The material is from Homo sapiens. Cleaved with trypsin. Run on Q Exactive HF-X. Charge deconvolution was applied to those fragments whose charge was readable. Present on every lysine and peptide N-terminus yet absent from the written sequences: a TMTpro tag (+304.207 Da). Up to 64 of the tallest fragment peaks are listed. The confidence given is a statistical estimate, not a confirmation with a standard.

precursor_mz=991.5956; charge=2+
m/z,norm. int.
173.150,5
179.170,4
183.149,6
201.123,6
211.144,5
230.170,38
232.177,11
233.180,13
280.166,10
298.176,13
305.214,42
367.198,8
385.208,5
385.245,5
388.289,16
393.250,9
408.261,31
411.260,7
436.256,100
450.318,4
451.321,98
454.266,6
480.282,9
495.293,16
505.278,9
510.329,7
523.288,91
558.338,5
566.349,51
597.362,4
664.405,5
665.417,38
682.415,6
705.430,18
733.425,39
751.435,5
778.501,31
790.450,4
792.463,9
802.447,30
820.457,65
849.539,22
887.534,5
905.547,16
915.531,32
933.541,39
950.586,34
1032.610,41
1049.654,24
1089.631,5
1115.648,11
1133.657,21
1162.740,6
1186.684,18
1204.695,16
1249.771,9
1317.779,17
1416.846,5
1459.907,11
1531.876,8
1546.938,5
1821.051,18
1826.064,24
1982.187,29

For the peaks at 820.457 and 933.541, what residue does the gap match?
The separation is 113.084, consistent with leucine or isoleucine (L/I) at residue mass 113.084.

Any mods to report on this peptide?
No modification to report.

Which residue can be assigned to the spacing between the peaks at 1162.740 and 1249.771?
Gap 87.031: serine (S), residue mass 87.032.

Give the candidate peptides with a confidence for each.
MSPLSIVTALVDK
P(correct): 99%
Not ruled out: nothing close

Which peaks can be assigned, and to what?
mz,ion
183.149,internal PL-CO
201.123,internal LS
211.144,internal PL
280.166,internal SPL-H2O
298.176,internal SPL
305.214,whole tag
385.208,internal SPLS
385.245,internal IVTA
408.261,a1
411.260,internal PLSI
436.256,b1
451.321,y1
495.293,a2
505.278,b2-H2O
510.329,internal PLSIV
523.288,b2
566.349,y2
665.417,y3
705.430,a4
733.425,b4
778.501,y4
792.463,a5
802.447,b5-H2O
820.457,b5
849.539,y5
905.547,a6
915.531,b6-H2O
933.541,b6
950.586,y6
1032.610,b7
1049.654,y7
1115.648,b8-H2O
1133.657,b8
1162.740,y8
1186.684,b9-H2O
1204.695,b9
1249.771,y9
1317.779,b10
1416.846,b11
1459.907,y11
1531.876,b12
1546.938,y12
1982.187,prec

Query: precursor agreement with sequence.
Calculated m/z: 991.5962; error: -0.6 ppm.

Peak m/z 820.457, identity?
m/z 820.457 = b5; the first 5 residues (MSPLS), charge 1+.

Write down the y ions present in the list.
y1, y2, y3, y4, y5, y6, y7, y8, y9, y11 and y12.

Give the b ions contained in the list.
b1, b2, b4, b5, b6, b7, b8, b9, b10, b11 and b12.